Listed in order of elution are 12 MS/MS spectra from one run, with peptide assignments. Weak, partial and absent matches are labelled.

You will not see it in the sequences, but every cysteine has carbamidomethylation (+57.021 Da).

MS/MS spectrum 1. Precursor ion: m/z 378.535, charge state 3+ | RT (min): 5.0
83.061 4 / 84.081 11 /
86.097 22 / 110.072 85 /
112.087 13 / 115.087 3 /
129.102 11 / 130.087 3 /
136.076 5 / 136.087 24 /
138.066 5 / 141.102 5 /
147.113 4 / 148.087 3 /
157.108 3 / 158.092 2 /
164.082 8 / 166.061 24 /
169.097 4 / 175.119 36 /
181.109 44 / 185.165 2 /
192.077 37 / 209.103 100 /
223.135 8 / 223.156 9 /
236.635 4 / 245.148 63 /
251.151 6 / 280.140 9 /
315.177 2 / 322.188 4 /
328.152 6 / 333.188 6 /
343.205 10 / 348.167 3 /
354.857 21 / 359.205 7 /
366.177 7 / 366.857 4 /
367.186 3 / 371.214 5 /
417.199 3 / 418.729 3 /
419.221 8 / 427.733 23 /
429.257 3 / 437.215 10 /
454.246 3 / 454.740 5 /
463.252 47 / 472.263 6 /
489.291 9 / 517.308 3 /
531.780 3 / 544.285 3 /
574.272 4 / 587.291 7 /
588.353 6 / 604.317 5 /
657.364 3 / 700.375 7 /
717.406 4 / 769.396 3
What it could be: {"AHAHLDTGRR": "very high"}
Protein: Neutral alpha-glucosidase AB (Ganab, Q8BHN3)
Peak annotations: 86.10 (imm(L/I)), 110.07 (imm(H)), 112.09 (imm(R-NH3)), 157.11 (y1-H2O), 158.09 (y1-NH3), 175.12 (y1), 181.11 (a2), 209.10 (b2), 223.16 (int HL-CO), 236.64 (y4-NH3^2+), 245.15 (y4^2+), 251.15 (int HL), 280.14 (b3), 315.18 (int TGR), 322.19 (int AHL), 354.86 (y9^3+), 359.21 (y6^2+), 366.18 (int HLD), 371.21 (y3-NH3), 417.20 (b4), 418.73 (y7-H2O^2+), 419.22 (y7-NH3^2+), 427.73 (y7^2+), 437.22 (int AHLD), 454.25 (y8-H2O^2+), 454.74 (y8-NH3^2+), 463.25 (y8^2+), 472.26 (y4-NH3), 489.29 (y4), 531.78 (y9^2+), 587.29 (y5-NH3), 604.32 (y5), 700.38 (y6-NH3), 717.41 (y6)

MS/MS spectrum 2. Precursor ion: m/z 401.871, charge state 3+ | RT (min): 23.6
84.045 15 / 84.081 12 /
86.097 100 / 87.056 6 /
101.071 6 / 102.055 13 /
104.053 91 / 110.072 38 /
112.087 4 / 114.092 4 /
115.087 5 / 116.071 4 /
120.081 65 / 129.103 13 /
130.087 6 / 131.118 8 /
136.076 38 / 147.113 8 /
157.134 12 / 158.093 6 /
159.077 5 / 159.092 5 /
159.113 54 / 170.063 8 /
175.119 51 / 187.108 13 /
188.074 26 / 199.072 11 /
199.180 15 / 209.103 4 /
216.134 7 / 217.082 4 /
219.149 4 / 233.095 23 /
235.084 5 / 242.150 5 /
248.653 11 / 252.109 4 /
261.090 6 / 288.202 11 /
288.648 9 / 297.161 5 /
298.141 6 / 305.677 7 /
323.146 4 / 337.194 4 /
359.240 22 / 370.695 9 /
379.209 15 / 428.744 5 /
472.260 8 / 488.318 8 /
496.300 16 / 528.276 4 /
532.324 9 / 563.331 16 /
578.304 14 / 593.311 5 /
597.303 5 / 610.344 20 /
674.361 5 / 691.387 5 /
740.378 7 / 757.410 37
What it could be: {"MESVFNHAIR": "very high"}
Protein: Cytoplasmic FMR1-interacting protein 1 (Cyfip1, Q7TMB8)
Peak annotations: 84.05 (imm(E-H2O)), 86.10 (imm(L/I)), 87.06 (imm(N)), 102.06 (imm(E)), 104.05 (imm(M)), 110.07 (imm(H)), 112.09 (imm(R-NH3)), 120.08 (imm(F)), 158.09 (y1-NH3), 159.11 (int SV-CO), 175.12 (y1), 187.11 (int SV), 199.07 (int ES-H2O), 209.10 (int HA), 217.08 (int ES), 233.10 (a2), 248.65 (y4^2+), 252.11 (int NH), 261.09 (b2), 288.20 (y2), 297.16 (y5-NH3^2+), 305.68 (y5^2+), 323.15 (int NHA), 359.24 (y3), 370.70 (y6-NH3^2+), 379.21 (y6^2+), 428.74 (y7^2+), 472.26 (y8^2+), 496.30 (y4), 593.31 (y5-NH3), 610.34 (y5), 740.38 (y6-NH3), 757.41 (y6)

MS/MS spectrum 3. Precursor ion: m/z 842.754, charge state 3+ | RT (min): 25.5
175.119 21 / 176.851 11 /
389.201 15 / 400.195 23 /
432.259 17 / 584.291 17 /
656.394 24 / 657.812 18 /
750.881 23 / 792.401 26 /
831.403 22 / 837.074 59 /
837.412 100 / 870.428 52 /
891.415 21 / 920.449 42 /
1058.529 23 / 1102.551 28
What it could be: {"RQDLEVEVKDEQHQCSLGSLR": "high"}
Protein: Extended synaptotagmin-2 (Esyt2, Q3TZZ7)
Peak annotations: 175.12 (y1), 400.20 (b3), 432.26 (y4), 584.29 (y10-H2O^2+), 657.81 (y11^2+), 792.40 (y7), 837.07 (p-NH3^3+), 837.41 (p-NH3^3+ iso1), 870.43 (b7), 920.45 (y8)

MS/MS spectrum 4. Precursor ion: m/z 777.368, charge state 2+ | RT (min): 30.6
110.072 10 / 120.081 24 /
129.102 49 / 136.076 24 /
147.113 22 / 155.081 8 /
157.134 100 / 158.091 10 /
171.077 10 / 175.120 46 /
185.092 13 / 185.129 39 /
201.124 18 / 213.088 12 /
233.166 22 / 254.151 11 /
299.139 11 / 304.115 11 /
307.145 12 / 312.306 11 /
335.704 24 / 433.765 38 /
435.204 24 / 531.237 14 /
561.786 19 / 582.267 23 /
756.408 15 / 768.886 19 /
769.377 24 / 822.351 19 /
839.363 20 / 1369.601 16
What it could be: {"AITSDNIQEFAGCK": "high"}
Protein: Receptor tyrosine-protein kinase erbB-2 (Erbb2, P70424)
Peak annotations: 120.08 (imm(F)), 129.10 (y1-H2O), 147.11 (y1), 157.13 (a2), 185.13 (b2), 304.12 (int TSD), 307.15 (y2), 435.20 (y4), 582.27 (y5), 822.35 (y7-NH3), 839.36 (y7), 1369.60 (y12)

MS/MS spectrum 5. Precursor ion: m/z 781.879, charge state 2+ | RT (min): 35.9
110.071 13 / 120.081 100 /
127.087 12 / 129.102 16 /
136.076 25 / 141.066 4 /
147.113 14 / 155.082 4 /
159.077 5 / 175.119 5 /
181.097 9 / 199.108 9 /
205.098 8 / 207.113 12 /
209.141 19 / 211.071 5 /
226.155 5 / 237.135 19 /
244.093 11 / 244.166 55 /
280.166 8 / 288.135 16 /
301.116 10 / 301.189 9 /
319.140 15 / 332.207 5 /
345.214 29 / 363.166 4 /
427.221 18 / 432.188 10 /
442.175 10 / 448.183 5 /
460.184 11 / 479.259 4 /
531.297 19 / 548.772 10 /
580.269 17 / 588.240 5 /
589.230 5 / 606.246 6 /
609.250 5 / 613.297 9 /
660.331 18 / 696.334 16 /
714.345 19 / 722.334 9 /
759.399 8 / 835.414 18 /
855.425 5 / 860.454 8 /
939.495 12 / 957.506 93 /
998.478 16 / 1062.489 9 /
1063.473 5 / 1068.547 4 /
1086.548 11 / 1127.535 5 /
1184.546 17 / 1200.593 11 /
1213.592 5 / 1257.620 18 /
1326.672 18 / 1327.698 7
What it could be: {"ASFGNEPTVEWTPK": "very high"}
Protein: A disintegrin and metalloproteinase with thrombospondin motifs 1 (Adamts1, P97857)
Peak annotations: 120.08 (imm(F)), 129.10 (y1-H2O), 141.07 (b2-H2O), 147.11 (y1), 159.08 (b2), 181.10 (int PT-H2O), 199.11 (int PT), 205.10 (int FG), 226.16 (y2-H2O), 244.09 (int NE), 244.17 (y2), 288.14 (b3-H2O), 301.12 (int GNE), 319.14 (int FGN), 345.21 (y3), 363.17 (b4), 427.22 (int EPTV), 448.18 (int FGNE), 460.18 (b5-NH3), 479.26 (y8^2+), 531.30 (y4), 588.24 (b6-H2O), 589.23 (b6-NH3), 606.25 (b6), 613.30 (int PTVEW), 660.33 (y5), 714.35 (int PTVEWT), 759.40 (y6), 860.45 (y7), 939.50 (y8-H2O), 957.51 (y8), 1068.55 (y9-H2O), 1086.55 (y9), 1200.59 (y10), 1257.62 (y11)

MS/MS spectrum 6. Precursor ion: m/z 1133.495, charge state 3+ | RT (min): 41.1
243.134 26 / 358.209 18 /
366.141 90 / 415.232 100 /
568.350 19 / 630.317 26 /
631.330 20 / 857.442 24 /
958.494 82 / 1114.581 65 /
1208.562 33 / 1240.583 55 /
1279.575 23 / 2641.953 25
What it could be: {"IEFDNDADPMSESKEDQWM(+15.99)GVTVQSQGPGGK": "very low", "IEFDNDADPM(+15.99)SESKEDQWMGVTVQSQGPGGK": "very low"}
The doubt is over which residue is modified.
Peak annotations for the leading candidate: 243.13 (b2), 358.21 (y4), 415.23 (y5), 630.32 (y7), 857.44 (y9), 958.49 (y10), 1114.58 (y12)

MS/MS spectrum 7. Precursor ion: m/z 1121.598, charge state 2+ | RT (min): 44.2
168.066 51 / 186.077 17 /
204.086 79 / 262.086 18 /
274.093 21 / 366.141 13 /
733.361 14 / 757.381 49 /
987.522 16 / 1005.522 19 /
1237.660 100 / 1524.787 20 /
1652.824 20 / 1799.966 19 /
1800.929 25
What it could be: {"KQSVFGASSLPAGVGVPEQLDR": "low"}
Peak annotations: 757.38 (y6), 987.52 (b10-H2O), 1005.52 (b10), 1237.66 (y12), 1524.79 (y15)

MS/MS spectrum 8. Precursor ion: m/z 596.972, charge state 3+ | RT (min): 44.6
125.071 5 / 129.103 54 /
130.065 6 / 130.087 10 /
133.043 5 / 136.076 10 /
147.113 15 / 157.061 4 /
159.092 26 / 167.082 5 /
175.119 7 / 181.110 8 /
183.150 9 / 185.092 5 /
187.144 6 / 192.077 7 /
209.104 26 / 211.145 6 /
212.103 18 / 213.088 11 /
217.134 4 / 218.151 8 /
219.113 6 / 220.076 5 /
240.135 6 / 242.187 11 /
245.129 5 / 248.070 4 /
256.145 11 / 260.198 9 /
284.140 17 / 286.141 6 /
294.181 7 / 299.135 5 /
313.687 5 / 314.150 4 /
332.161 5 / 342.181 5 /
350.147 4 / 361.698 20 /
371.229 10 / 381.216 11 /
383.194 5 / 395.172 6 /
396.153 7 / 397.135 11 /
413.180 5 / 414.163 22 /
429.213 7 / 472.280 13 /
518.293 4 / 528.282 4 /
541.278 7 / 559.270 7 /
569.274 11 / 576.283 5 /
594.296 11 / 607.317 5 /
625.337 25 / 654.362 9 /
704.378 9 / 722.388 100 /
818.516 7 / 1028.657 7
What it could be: {"LKEPWPNSDPPFSFK": "very high"}
Protein: Integrin beta-4 (Itgb4, A2A863)
Peak annotations: 129.10 (y1-H2O), 130.09 (y1-NH3), 147.11 (y1), 159.09 (imm(W)), 242.19 (b2), 294.18 (y2), 299.14 (int PNS), 314.15 (int PFS-H2O), 332.16 (int PFS), 342.18 (int PPF), 361.70 (y6^2+), 371.23 (b3), 381.22 (y3), 395.17 (int EPW-H2O), 413.18 (int EPW), 414.16 (int PNSD), 429.21 (int PPFS), 528.28 (y4), 541.28 (int KEPW), 559.27 (y10-H2O^2+), 576.28 (int PPFSF), 625.34 (y5), 654.36 (b5), 704.38 (y6-H2O), 722.39 (y6)

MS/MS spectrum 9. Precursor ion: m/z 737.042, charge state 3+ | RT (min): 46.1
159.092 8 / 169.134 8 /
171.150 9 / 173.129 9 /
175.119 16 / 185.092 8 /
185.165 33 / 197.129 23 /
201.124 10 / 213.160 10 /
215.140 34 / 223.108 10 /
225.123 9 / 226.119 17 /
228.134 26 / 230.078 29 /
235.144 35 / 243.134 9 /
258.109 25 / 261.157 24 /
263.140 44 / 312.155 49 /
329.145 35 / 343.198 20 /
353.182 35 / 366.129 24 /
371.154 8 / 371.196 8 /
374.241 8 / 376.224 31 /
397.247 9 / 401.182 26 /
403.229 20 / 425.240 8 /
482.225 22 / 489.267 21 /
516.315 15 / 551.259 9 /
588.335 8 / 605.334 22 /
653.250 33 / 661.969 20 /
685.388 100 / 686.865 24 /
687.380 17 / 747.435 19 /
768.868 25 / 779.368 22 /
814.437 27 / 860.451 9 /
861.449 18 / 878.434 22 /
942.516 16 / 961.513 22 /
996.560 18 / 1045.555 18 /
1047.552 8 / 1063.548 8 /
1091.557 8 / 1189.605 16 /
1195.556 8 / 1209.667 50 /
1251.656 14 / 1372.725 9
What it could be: {"VYLAPDGTSAEYGSIPVDINK": "high"}
Peak annotations: 235.14 (a2), 261.16 (y2), 263.14 (b2), 312.16 (int PVD), 343.20 (y6^2+), 371.15 (int PDGT), 374.24 (y3), 376.22 (b3), 397.25 (int SIPV), 425.24 (int IPVD), 489.27 (y4), 588.34 (y5), 685.39 (y6), 942.52 (y9)

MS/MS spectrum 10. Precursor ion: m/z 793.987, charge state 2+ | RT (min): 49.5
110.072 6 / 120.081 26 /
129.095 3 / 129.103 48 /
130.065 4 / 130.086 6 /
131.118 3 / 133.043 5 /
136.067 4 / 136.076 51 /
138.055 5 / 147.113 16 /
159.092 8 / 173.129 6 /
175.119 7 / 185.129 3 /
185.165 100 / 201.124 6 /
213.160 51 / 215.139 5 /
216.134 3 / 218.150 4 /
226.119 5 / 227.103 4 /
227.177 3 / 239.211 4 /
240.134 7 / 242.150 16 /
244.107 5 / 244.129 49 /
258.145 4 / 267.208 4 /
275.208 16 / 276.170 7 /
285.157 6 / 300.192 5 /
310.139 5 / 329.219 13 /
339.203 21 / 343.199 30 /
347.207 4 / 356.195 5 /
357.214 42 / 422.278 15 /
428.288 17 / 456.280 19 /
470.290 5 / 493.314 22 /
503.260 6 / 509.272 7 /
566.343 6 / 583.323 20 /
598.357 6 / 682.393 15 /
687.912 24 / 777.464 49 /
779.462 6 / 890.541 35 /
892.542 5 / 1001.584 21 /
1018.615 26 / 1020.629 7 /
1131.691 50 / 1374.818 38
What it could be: {"VISGVLQLGNIAFKK": "very high"}
Protein: Myosin-9 (Myh9, Q8VDD5)
Peak annotations: 120.08 (imm(F)), 129.10 (y1-H2O), 130.09 (y1-NH3), 147.11 (y1), 173.13 (int IS-CO), 185.13 (int IA), 185.17 (a2), 201.12 (int IS), 213.16 (b2), 226.12 (int SGV-H2O), 240.13 (int ISG-H2O), 242.15 (int LQ), 244.13 (int SGV), 258.15 (int ISG), 275.21 (y2), 276.17 (int FK), 285.16 (int LGN), 300.19 (b3), 329.22 (a4), 339.20 (b4-H2O), 347.21 (int AFK), 356.20 (int GNIA), 357.21 (b4), 422.28 (y3), 428.29 (a5), 456.28 (b5), 493.31 (y4), 566.34 (y10^2+), 687.91 (y13^2+), 777.46 (y7), 890.54 (y8), 1001.58 (y9-NH3), 1018.62 (y9), 1131.69 (y10), 1374.82 (y13)

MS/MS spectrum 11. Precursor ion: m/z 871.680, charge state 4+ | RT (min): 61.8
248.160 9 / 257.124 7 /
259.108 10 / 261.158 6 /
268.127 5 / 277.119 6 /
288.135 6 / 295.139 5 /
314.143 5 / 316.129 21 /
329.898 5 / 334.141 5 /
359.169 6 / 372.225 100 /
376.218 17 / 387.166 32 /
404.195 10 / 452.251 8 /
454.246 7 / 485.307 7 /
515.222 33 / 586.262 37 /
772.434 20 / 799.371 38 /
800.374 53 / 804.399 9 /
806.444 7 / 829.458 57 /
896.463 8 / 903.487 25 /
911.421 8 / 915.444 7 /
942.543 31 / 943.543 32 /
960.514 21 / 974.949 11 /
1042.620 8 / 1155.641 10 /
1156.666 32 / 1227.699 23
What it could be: {"ALLDFEDKNGDKVMAGDEWLFEGPGTYIPQK": "low"}
Peak annotations: 316.13 (int FEG-H2O), 334.14 (int FEG), 372.23 (y3), 452.25 (y8^2+), 485.31 (y4), 806.44 (y7), 903.49 (y8), 915.44 (b8-NH3), 960.51 (y9), 974.95 (b18^2+)

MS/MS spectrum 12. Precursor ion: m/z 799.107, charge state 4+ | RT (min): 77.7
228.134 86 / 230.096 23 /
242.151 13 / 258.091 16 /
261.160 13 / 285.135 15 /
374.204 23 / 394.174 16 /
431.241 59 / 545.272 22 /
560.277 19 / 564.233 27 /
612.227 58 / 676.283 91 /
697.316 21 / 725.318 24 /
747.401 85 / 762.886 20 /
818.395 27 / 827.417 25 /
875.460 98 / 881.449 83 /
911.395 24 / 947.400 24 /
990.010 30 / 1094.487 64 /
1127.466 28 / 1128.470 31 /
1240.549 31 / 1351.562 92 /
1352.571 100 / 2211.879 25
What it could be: {"NLPDMMHLWSEIFNNPCFEEEEHFK": "high"}
Protein: Presequence protease, mitochondrial (Pitrm1, Q8K411)
Peak annotations: 228.13 (b2), 431.24 (y3), 560.28 (y4), 612.23 (int PDMMH), 676.28 (y10^2+), 911.40 (y14-H2O^2+), 947.40 (y7), 1094.49 (y8), 1351.56 (y10), 1352.57 (y10 iso1)

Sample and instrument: Organism: Mus musculus. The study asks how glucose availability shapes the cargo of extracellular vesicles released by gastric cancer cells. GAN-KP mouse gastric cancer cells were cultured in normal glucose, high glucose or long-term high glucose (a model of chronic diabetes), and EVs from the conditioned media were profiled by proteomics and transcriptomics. Experimental condition: strain: GAN-KP gastric cancer cells; material: extracellular vesicles from conditioned medium. Digestion was done with trypsin. Instrument of acquisition: Q Exactive.